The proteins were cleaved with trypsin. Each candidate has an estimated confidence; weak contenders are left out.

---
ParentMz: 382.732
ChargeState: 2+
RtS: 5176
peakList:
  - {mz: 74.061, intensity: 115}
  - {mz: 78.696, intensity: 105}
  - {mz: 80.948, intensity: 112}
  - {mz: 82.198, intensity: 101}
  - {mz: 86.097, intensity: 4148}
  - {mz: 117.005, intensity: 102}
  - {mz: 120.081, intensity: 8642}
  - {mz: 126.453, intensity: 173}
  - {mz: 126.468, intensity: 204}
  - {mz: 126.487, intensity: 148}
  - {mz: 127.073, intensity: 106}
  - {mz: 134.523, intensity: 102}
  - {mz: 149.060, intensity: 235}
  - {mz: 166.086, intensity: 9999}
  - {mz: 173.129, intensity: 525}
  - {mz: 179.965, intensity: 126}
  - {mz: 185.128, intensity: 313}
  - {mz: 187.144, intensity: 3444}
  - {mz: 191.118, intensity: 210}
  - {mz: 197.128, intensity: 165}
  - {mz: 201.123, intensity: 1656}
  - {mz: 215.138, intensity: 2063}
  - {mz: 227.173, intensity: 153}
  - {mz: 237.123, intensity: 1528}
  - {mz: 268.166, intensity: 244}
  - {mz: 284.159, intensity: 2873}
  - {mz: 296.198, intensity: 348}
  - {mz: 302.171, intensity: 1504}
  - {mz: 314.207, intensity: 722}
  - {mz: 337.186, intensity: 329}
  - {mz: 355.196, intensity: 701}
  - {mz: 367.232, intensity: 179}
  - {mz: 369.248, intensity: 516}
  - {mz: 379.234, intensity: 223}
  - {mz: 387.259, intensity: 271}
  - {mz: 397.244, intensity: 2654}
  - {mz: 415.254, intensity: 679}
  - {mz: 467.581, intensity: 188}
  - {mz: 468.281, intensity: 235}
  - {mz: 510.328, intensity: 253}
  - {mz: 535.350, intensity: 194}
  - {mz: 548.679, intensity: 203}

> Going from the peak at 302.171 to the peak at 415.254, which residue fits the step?
A difference of 113.083 is observed; it matches leucine or isoleucine (L/I), residue mass 113.084.

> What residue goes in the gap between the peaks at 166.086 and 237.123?
The residue mass of alanine (A) is 71.037, which matches the gap of 71.037.

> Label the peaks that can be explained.
166.09  y(1) +F
237.12  y(2) +A
215.14  b(2) +TI
302.17  b(3) +S
415.25  b(4) +L
197.13  b(2)-18
284.16  b(3)-18
397.24  b(4)-18
510.33  b(5)-18
74.06  a(1)
187.14  a(2)
387.26  a(4)
173.13  IS-28 internal
185.13  IA internal
201.12  IS internal
227.17  LI internal
296.20  ISL-18 internal
314.21  ISL internal
86.10  imm(L/I)
120.08  imm(F)

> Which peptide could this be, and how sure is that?
TISLIAF
Assignment confidence: 95%
Alternative assignments: nothing close